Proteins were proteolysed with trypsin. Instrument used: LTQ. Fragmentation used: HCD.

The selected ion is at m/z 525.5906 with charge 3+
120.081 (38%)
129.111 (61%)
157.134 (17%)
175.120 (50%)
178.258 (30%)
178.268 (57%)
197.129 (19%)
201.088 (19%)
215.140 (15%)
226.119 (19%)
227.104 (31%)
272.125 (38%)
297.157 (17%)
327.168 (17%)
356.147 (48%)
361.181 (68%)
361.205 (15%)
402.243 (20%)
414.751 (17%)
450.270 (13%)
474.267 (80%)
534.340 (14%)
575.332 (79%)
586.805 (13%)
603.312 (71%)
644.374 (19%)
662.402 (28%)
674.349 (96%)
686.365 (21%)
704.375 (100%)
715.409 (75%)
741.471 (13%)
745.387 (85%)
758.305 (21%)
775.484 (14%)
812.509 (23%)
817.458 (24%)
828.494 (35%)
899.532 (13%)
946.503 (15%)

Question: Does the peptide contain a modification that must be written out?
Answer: No modification to report.

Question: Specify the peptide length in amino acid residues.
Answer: Its length is 13 residues.

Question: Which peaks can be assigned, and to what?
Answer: 175.120 is y1; 575.332 is y4; 704.375 is y5; 817.458 is y6; 946.503 is y7; 586.805 is y9²⁺; 272.125 is b3; 758.305 is b7; 686.365 is y5-H2O; 356.147 is int(PEE)

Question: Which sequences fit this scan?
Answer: VDGMPEEIETLWR
Match confidence: 0.99

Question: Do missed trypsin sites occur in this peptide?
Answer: No.

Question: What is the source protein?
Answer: Glutamyl-tRNA(Gln) amidotransferase subunit A (gatA, Q2K939), residues 274 to 286.

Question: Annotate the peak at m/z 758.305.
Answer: The peak at m/z 758.305 is b7: the first 7 residues (VDGMPEE), charge 1+.

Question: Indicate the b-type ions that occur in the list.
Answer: b3 and b7.